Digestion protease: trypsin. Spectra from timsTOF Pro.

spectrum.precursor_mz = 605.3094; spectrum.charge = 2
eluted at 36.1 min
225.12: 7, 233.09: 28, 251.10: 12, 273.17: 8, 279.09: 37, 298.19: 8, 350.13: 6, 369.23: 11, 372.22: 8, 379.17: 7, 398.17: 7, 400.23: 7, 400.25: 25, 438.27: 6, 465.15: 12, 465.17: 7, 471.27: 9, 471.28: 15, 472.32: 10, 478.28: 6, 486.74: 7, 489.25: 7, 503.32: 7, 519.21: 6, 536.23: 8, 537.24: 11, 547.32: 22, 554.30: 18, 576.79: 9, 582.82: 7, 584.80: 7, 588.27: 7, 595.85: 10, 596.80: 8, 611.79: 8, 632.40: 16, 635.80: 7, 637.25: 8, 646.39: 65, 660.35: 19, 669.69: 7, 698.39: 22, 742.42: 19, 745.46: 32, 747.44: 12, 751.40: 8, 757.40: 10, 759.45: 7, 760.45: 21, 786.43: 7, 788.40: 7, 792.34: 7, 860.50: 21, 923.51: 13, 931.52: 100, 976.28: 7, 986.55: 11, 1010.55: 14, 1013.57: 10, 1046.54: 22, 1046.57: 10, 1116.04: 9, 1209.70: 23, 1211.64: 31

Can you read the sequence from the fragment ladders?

Charge 2+ and m/z 605.3094 put the neutral mass of the precursor at 1208.604 Da.

In the y series, reading runs from the C-terminus and begins at water plus a proton (19.018):
y ion 400.25: +381.23 = an unread stretch
y ion 547.32: +147.07 = F
y ion 646.39: +99.07 = V
y ion 745.46: +99.07 = V
y ion 860.50: +115.04 = D
y ion 931.52: +71.02 = A
y ion 1046.54: +115.02 = D
End of the y ladder to MH+: 163.07 = Y

Take a proton (1.007) as the start and read the b series from the N-terminus:
b2 279.09: +278.08 = a gap (could be D + Y, or M + M(+15.99), in either order)
b3 350.13: +71.04 = A
b4 465.17: +115.04 = D

Sequence with mass gaps: YDADVVF[381.23].

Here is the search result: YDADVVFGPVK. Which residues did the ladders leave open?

The gap of 381.23 is GPVK, calculated 381.238.
The peptide's calculated mass is 1208.608 Da.

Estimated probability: 0.99
Peak labels: y4 (400.25); y5 (547.32); y6 (646.39); y7 (745.46); y8 (860.50); y9 (931.52); y10 (1046.54); b2 (279.09); b3 (350.13); b4 (465.17); b7-H2O (792.34); a2 (251.10); precursor-NH3++ (596.80)